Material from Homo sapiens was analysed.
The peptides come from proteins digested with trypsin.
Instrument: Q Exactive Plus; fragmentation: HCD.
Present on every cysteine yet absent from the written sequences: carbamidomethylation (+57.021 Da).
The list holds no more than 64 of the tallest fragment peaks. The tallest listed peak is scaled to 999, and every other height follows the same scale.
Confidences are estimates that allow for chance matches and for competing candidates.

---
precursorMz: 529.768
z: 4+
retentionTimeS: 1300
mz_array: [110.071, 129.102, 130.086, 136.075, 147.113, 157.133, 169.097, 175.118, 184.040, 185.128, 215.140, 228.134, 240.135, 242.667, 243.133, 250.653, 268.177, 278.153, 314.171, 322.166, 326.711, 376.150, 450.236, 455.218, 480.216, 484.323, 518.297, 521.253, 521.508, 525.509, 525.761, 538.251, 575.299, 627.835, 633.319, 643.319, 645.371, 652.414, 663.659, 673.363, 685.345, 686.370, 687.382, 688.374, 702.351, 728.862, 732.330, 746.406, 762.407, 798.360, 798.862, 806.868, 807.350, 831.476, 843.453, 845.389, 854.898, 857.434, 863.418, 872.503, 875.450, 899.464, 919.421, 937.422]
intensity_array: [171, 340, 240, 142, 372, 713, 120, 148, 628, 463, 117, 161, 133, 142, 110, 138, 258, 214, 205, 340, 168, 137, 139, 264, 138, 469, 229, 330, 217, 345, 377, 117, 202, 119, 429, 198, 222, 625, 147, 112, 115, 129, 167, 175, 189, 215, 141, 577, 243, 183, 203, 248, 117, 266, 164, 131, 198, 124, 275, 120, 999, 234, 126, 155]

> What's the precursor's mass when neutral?
Taking the proton mass 1.00728 off the m/z and then multiplying by 4 gives 2115.043 Da.

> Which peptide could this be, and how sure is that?
KRPYDSDNLQHEELLMK (99%)

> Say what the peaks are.
y1+ +K 147.113 | y2+ +M 278.153 | y6+ 762.407 | y7+ +H 899.464 | y7++ 450.236 | y10++ +NLQ 627.835 | y11++ +D 685.345 | y12++ +S 728.862 | b13++ 806.868 | b13+++ 538.251 | b14++ +L 863.418 | y1-H2O+ 129.102 | y1-NH3+ 130.086 | b2-NH3+ 268.177 | b5-NH3+ 643.319 | b5-NH3++ 322.166 | b7-NH3+ 845.389 | b8-NH3++ 480.216 | b13-NH3++ 798.360 | b14-NH3++ 854.898 | p-NH3++++ 525.509 | int PYD 376.150 | immonium H 110.071 | immonium Y 136.075 | p-NH3++++ isotope 525.761 | b13-NH3++ isotope 798.862